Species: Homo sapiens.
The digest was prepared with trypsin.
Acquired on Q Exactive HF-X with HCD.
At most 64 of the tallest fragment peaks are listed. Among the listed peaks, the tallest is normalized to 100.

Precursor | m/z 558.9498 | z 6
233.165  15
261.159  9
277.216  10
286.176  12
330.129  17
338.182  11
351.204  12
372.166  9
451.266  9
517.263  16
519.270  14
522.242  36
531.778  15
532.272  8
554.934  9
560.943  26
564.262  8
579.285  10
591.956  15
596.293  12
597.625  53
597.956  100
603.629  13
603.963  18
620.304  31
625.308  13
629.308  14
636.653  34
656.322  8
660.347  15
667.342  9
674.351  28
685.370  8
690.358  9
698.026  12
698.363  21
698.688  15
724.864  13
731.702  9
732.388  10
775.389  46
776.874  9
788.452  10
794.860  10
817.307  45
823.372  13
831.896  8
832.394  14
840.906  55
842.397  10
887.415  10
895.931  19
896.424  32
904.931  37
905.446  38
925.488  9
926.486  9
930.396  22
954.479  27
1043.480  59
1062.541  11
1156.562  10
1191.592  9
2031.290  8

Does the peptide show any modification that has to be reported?
No modifications to list.

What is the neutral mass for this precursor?
3347.655 Da, i.e. (m/z − 1.00728) × 6.

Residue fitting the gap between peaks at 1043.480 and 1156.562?
The distance between the peaks is 113.082, which fits the residue mass of leucine or isoleucine (L/I), 113.084.

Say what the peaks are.
351.204 → y3 +FGK
925.488 → y8
1062.541 → y9 +H
531.778 → y9(2+)
1191.592 → y10 +E
596.293 → y10(2+)
660.347 → y11(2+) +K
724.864 → y12(2+) +E
775.389 → y13(2+) +T
517.263 → y13(3+)
840.906 → y14(2+) +M
560.943 → y14(3+)
904.931 → y15(2+) +Q
603.629 → y15(3+)
954.479 → y16(2+) +V
636.653 → y16(3+)
674.351 → y17(3+) +L
698.026 → y18(3+) +A
731.702 → y19(3+) +T
451.266 → b4
685.370 → b6 +FS
1043.480 → b9 +QDD
522.242 → b9(2+)
1156.562 → b10 +L
629.308 → b11(2+) +T
831.896 → y14-18(2+)
832.394 → y14-17(2+)
895.931 → y15-18(2+)
896.424 → y15-17(2+)
620.304 → b11-18(2+)
656.322 → b12-17(2+)
286.176 → int(LTA)
338.182 → int(ISH)
372.166 → int(SHF)
603.963 → y15(3+) isotope
698.363 → y18(3+) isotope
926.486 → y8 isotope

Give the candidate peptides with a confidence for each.
IISHFSQDDLTALVQMTEKEHGDRVFFGK
Confidence: 0.99
Close rivals: -

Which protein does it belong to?
Activating signal cointegrator 1 complex subunit 3 (ASCC3, Q8N3C0), residues 137 to 165.